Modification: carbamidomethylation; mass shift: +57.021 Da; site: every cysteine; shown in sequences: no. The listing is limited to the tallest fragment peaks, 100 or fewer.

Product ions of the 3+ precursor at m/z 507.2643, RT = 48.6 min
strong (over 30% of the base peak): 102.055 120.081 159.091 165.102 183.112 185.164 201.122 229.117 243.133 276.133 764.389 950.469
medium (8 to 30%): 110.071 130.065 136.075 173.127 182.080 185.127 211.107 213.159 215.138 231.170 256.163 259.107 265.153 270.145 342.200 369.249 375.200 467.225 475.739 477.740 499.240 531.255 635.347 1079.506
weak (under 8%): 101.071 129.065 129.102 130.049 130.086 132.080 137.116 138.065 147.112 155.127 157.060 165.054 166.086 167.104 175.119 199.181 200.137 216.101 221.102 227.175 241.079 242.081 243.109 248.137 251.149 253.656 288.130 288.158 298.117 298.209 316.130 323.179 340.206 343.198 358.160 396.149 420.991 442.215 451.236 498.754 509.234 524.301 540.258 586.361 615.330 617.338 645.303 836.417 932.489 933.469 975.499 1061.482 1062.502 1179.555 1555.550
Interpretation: LVEVEWEEHLAR[+10.0083]
How sure: secure, 99%
Mods: a heavy SILAC label on R12 | Elemental formula: C62[13C]6H104N14[15N]4O21 | Precursor error: +0.3 ppm | Matched intensity: 37% | Precursor neutral mass: 1518.771 Da
Identified fragments: 102.06 [E immonium], 110.07 [H immonium], 159.09 [W immonium], 185.13 [y1], 185.16 [a2], 213.16 [b2], 253.66 [y4(2+)], 256.16 [y2], 342.20 [b3], 358.16 [int(EVE)], 369.25 [y3], 396.15 [int(EEH)], 467.23 [y7-NH3(2+)], 475.74 [y7(2+)], 509.23 [int(EEHL)], 531.26 [y8-H2O(2+)], 540.26 [y8(2+)], 617.34 [y5-H2O], 635.35 [y5], 645.30 [y10-H2O(2+)], 764.39 [y6], 950.47 [y7], 1079.51 [y8]

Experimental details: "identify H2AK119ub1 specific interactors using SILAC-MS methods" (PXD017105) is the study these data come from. The sample was prepared from Homo sapiens. Conditions of this sample: strain: HEK293T; material: nuclear extract pull-down; extract: mononucleosome pull-down, in-gel digest; bait: H2AK119ub1 mononucleosome and unmodified H2A mononucleosome mixed. Protein cleavage by trypsin. Peptides were fragmented with HCD and the spectra were recorded on Q Exactive.